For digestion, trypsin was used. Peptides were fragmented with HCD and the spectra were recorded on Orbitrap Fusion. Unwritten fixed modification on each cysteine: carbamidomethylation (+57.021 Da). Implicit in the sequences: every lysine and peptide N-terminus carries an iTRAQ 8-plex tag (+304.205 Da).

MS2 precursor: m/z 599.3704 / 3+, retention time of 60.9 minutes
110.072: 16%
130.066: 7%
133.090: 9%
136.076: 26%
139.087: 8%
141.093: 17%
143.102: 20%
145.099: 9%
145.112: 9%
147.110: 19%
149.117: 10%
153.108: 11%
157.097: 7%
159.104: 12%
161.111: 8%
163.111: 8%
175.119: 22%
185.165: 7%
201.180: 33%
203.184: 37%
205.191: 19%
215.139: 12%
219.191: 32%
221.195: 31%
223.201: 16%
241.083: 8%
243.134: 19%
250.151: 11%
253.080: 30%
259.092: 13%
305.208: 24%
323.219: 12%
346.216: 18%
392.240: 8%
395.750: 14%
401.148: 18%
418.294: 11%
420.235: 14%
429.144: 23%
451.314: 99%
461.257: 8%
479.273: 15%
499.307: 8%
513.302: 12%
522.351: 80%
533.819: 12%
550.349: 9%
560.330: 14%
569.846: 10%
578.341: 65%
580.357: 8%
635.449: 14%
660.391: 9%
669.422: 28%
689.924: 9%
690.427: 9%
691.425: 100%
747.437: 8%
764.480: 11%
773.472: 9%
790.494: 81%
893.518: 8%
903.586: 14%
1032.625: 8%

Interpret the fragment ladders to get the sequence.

The precursor at m/z 599.3704 with charge 3+ has a neutral mass of 1795.089 Da.

y ladder (C-terminus first), start = water + proton (19.018):
y1 451.314: +432.296 = K(+304.21)
y2 522.351: +71.037 = A
y4 764.480: +242.129 = a gap that may be E + L/I (this step gives no order)
y5 893.518: +129.038 = E
Gap from the last y ion to MH+: 902.58 = a gap, not read here

In the b series, reading runs from the N-terminus and begins at a proton (1.007):
b1 392.240: +391.233 = S with the terminal +304.21
b2 479.273: +87.033 = S
b3 578.341: +99.068 = V
b4 691.425: +113.084 = L/I
b5 790.494: +99.069 = V
b6 903.586: +113.092 = L/I
b7 1032.625: +129.039 = E

Putting the steps together: SSVLVLE[gap 242.129]AK. This is not a full sequence. L stands for leucine or isoleucine, which have the same mass.

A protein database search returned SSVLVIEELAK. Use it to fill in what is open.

242.129: EL, 242.127 by calculation
Whole peptide: calculated 1795.092 Da, measured 1795.089.

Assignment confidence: very strong
Peak labels:
ion	m/z
internal IE-CO	215.139
internal EE-H2O	241.083
internal IE	243.134
internal EE	259.092
b1	392.240
y1	451.314
b2-H2O	461.257
b2	479.273
y2	522.351
a3	550.349
b3-H2O	560.330
b3	578.341
b4	691.425
y4	764.480
b5	790.494
y5	893.518
b6	903.586
b7	1032.625